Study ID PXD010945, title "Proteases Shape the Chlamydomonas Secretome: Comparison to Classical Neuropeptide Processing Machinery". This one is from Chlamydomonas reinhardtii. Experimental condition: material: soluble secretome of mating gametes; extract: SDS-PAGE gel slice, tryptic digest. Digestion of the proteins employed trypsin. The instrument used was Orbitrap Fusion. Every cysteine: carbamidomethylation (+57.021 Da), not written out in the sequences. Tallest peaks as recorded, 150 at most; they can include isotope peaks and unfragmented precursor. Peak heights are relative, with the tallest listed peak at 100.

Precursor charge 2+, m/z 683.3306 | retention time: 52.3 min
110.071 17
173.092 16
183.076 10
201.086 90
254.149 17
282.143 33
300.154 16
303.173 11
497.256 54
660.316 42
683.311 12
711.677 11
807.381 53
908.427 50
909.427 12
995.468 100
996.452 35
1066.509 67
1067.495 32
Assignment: EAVASTFYGHAGR [0.99]
Modified residues: none | Calculated monoisotopic mass: 1364.6473 Da | Matched intensity: 84% | Bond coverage: 8 of 12 | Species: Chlamydomonas reinhardtii
Assigned peaks:
  110.071 imm. H
  173.092 a2
  183.076 b2-H2O
  201.086 b2
  282.143 b3-H2O
  300.154 b3
  303.173 y3
  497.256 y5
  660.316 y6
  807.381 y7
  908.427 y8
  909.427 y8 M+1
  995.468 y9
  1066.509 y10